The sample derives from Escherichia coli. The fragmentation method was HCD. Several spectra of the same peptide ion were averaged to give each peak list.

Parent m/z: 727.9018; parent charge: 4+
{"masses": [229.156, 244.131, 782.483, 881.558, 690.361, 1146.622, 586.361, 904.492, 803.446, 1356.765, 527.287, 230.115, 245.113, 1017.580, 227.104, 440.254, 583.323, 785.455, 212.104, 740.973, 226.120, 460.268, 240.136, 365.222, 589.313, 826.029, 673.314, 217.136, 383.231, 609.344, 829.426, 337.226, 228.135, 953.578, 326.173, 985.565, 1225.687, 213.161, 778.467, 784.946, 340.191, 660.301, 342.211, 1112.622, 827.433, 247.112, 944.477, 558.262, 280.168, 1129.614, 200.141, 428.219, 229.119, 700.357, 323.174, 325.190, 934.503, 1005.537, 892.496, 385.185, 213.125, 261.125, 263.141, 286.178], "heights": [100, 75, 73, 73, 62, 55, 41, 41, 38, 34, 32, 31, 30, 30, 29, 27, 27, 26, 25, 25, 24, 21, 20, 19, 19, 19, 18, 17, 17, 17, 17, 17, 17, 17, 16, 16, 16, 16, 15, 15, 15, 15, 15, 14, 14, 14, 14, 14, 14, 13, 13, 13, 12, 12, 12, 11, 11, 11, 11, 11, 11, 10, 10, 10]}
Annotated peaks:
* 228.135 = b5-H2O²⁺
* 325.190 = internal NPI
* 340.191 = internal PIE
* 342.211 = b7²⁺
* 383.231 = b8-NH3²⁺
* 460.268 = y3
* 558.262 = internal PLSME
* 586.361 = b6
* 589.313 = y4
* 690.361 = y5
* 782.483 = b8
* 803.446 = y6
* 881.558 = b9
* 904.492 = y7
* 1005.537 = y17-H2O²⁺
* 1017.580 = y8
* 1146.622 = y9
* 1356.765 = y11
Candidates, best first:
1) KSLGSLPVVPLSMENPIELTLTEWVR, probability 90%
Chemical formula: C132H218N32O39S
Intensity explained: 38%
Source protein: Recombination-associated protein RdgC (rdgC, P36767)
Taxon: Escherichia coli
Residues the ladder does not order: K1-L6, P10-N15, P16-I17, W24-R26